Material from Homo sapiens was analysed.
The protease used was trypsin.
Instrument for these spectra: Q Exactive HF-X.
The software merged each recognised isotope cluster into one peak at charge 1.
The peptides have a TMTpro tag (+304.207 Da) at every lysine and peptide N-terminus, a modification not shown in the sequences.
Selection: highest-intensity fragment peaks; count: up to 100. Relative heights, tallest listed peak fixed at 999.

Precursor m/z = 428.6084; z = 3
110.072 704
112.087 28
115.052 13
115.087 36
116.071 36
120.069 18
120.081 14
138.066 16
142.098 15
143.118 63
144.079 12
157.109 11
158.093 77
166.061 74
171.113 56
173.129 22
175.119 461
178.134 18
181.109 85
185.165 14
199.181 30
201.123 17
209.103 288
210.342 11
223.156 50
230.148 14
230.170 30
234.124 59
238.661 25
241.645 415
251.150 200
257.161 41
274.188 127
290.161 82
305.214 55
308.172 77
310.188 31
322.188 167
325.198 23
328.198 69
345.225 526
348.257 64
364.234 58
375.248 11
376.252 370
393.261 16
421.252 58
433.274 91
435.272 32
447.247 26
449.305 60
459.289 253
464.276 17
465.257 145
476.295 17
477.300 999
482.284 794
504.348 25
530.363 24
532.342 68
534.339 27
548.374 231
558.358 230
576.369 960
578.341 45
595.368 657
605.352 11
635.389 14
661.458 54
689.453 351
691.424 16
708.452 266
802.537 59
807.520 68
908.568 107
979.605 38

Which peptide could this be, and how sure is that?
ATVILHAVR
Confidence: 99%

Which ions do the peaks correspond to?
  175.119 y1
  274.188 y2
  345.225 y3
  482.284 y4
  241.645 y4^2
  595.368 y5
  708.452 y6
  807.520 y7
  908.568 y8
  376.252 b1
  477.300 b2
  576.369 b3
  689.453 b4
  802.537 b5
  157.109 y1-H2O
  158.093 y1-NH3
  257.161 y2-NH3
  328.198 y3-NH3
  464.276 y4-H2O
  465.257 y4-NH3
  578.341 y5-NH3
  691.424 y6-NH3
  459.289 b2-H2O
  558.358 b3-H2O
  348.257 a1
  449.305 a2
  548.374 a3
  661.458 a4
  143.118 internal-AV-CO
  171.113 internal-AV
  173.129 internal-TV-CO
  181.109 internal-HA-CO
  201.123 internal-TV
  209.103 internal-HA
  223.156 internal-LH-CO
  251.150 internal-LH
  308.172 internal-HAV
  322.188 internal-LHA
  364.234 internal-ILH
  435.272 internal-ILHA
  110.072 imm. H
  112.087 imm. R-NH3
  305.214 whole tag

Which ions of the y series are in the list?
y1, y2, y3, y4, y5, y6, y7 and y8.

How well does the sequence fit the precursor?
The m/z calculates to 428.6088, so the error is -1.0 ppm.